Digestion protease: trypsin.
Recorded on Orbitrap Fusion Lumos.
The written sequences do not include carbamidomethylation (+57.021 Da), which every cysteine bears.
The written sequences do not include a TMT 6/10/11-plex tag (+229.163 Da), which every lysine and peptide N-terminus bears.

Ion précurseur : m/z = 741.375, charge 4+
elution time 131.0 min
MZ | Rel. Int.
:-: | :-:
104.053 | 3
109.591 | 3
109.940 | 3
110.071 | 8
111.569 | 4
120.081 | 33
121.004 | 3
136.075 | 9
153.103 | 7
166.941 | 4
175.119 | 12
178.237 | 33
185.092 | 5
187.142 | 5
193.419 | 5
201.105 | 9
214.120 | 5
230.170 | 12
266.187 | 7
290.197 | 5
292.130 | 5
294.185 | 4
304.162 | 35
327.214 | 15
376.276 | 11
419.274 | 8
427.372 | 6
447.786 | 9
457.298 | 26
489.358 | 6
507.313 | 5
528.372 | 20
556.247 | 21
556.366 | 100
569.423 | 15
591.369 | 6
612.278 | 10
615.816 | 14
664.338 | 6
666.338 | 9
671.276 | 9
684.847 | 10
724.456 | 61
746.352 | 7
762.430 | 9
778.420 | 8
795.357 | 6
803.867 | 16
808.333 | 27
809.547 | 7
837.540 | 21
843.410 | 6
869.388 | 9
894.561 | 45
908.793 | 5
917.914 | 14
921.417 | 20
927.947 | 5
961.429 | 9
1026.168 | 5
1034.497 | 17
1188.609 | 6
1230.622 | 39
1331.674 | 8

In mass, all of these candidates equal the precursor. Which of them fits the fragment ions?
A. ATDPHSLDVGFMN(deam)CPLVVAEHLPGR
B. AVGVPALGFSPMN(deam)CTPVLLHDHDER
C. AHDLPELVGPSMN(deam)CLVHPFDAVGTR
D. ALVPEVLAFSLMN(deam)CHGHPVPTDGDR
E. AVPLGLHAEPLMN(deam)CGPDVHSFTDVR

Pick B, AVGVPALGFSPMN(deam)CTPVLLHDHDER. b and y ions matched in the spectrum: 1 for A, 22 for B, 2 for C, 1 for D and 1 for E.

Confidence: very high
Ions assigned: {"556.366": "b4", "724.456": "b6", "894.561": "b8", "1230.622": "y10", "304.162": "y2", "120.081": "Imm-F", "808.333": "y6", "457.298": "b3", "556.247": "y4", "837.540": "b7", "528.372": "a4", "921.417": "y7", "1034.497": "y8", "803.867": "y13²⁺", "917.914": "y15²⁺", "615.816": "y10²⁺", "230.170": "cleaved tag", "175.119": "y1", "612.278": "y15³⁺", "961.429": "y16²⁺", "671.276": "y5", "666.338": "y11²⁺", "869.388": "y14²⁺", "1331.674": "y11", "110.071": "Imm-H", "746.352": "y12²⁺", "809.547": "a7", "795.357": "y13-NH3²⁺", "292.130": "int GFS", "185.092": "int SP", "104.053": "Imm-M"}